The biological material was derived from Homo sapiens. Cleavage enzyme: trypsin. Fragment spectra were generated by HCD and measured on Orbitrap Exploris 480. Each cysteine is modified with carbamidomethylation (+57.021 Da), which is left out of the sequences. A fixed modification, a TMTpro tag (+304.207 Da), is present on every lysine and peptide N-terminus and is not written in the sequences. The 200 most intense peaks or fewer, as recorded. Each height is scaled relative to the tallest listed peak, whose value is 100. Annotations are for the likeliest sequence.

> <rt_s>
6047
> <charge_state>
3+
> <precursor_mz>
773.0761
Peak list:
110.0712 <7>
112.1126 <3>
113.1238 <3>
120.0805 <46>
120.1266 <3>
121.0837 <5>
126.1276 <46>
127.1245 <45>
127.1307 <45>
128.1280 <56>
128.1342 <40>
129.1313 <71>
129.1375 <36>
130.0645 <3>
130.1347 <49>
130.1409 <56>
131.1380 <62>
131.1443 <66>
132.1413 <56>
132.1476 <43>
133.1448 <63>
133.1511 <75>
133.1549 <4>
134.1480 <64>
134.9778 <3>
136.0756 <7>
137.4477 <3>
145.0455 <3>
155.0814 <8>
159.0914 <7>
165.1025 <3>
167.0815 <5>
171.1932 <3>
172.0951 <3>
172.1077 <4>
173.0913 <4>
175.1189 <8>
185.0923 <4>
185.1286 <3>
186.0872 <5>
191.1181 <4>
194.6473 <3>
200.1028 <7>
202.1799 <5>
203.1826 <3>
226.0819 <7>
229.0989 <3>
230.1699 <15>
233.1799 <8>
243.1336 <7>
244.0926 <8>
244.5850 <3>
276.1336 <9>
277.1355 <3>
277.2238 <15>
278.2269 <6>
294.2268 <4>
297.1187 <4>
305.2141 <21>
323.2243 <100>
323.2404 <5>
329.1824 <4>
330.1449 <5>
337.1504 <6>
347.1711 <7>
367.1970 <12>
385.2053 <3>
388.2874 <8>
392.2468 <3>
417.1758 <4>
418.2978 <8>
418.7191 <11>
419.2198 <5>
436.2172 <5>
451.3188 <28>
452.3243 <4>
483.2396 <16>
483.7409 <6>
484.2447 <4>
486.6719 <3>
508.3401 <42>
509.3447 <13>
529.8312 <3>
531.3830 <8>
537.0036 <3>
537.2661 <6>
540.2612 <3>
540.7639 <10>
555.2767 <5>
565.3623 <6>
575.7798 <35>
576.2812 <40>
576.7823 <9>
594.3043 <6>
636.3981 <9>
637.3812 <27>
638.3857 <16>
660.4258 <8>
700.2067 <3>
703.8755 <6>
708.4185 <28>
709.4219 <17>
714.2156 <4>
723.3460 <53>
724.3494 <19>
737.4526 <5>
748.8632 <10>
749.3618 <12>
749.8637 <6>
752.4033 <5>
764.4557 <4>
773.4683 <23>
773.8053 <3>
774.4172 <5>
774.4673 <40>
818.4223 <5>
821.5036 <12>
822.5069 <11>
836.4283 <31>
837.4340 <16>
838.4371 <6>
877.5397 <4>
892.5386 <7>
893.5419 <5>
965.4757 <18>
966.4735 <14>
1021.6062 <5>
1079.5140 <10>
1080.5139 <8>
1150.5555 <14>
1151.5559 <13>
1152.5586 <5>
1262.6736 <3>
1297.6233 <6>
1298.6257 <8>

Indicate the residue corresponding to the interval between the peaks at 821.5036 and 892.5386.
That is a gap of 71.0350, so it matches alanine (A) (residue mass 71.0371).

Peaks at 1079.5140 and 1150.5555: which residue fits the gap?
Taking the difference yields 71.0415, in agreement with alanine (A), residue mass 71.0371.

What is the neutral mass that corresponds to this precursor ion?
2316.206 Da, which is the difference m/z − 1.00728 multiplied by 3.

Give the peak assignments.
451.3188 y1; 508.3401 y2; 637.3812 y3; 708.4185 y4; 821.5036 y5; 892.5386 y6; 392.2468 b1; 594.3043 b3; 723.3460 b4; 836.4283 b5; 965.4757 b6; 1079.5140 b7; 1150.5555 b8; 1297.6233 b9; 818.4223 b5-H2O; 347.1711 AFQ internal; 385.2053 ALAE internal; 120.0805 imm(F); 305.2141 whole tag; 126.1276 reporter ion; 127.1245 reporter ion; 127.1307 reporter ion; 128.1280 reporter ion; 128.1342 reporter ion; 129.1313 reporter ion; 129.1375 reporter ion; 130.1347 reporter ion; 130.1409 reporter ion; 131.1380 reporter ion; 131.1443 reporter ion; 132.1413 reporter ion; 132.1476 reporter ion; 133.1448 reporter ion; 133.1511 reporter ion; 133.1549 reporter ion; 134.1480 reporter ion; 121.0837 imm(F) 13C; 452.3243 y1 13C; 509.3447 y2 13C; 638.3857 y3 13C; 709.4219 y4 13C; 724.3494 b4 13C; 822.5069 y5 13C; 837.4340 b5 13C; 838.4371 b5 13C2; 893.5419 y6 13C; 966.4735 b6 13C; 1080.5139 b7 13C; 1151.5559 b8 13C; 1152.5586 b8 13C2; 1298.6257 b9 13C

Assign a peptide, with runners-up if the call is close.
SSDEIENAFQALAEGK
Reliability: very high, 99%
Runners-up: n/a

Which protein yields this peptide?
Spectrin alpha chain, erythrocytic 1 (SPTA1, P02549), residues 2353 to 2368.